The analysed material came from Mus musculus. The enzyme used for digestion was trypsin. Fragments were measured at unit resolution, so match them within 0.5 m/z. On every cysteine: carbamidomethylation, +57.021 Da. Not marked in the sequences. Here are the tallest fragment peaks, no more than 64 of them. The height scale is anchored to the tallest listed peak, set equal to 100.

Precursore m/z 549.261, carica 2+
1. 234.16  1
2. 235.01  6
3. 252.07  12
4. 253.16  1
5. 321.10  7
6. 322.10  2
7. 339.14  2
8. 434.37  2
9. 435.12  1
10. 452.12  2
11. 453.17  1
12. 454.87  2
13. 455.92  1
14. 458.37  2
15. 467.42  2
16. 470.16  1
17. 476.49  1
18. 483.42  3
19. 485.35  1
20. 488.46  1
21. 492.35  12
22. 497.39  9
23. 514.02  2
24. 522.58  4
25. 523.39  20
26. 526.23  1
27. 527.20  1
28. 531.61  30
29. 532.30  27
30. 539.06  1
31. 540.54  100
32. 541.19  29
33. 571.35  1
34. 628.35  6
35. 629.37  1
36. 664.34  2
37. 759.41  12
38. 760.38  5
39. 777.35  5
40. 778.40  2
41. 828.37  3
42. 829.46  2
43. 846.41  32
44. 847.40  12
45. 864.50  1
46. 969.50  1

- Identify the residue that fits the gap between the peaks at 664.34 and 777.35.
  The step is 113.01; leucine or isoleucine (L/I) has residue mass 113.08 and matches it.

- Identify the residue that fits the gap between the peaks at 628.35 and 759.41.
  The two peaks differ by 131.06; this matches methionine (M), residue mass 131.04.

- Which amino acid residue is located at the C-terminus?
  Lysine, i.e. K.

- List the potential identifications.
  #1 NHSMGHISSK | 0.99

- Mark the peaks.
  b2-NH3+ 235.01, b2+ 252.07, y4+ 434.37, y9-H2O++ 483.42, y9++ 492.35, parent-H2O++ 540.54, parent-NH3++ 541.19, y6+ 628.35, y6+ 13C 629.37, b6+ 664.34, y7+ 759.41, b7+ 777.35, b7+ 13C 778.40, y8-H2O+ 828.37, y8+ 846.41

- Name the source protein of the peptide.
  WD repeat-containing protein 20 (Wdr20, Q9D5R2), residues 479 to 488; it is shared, with other genes numbering 1.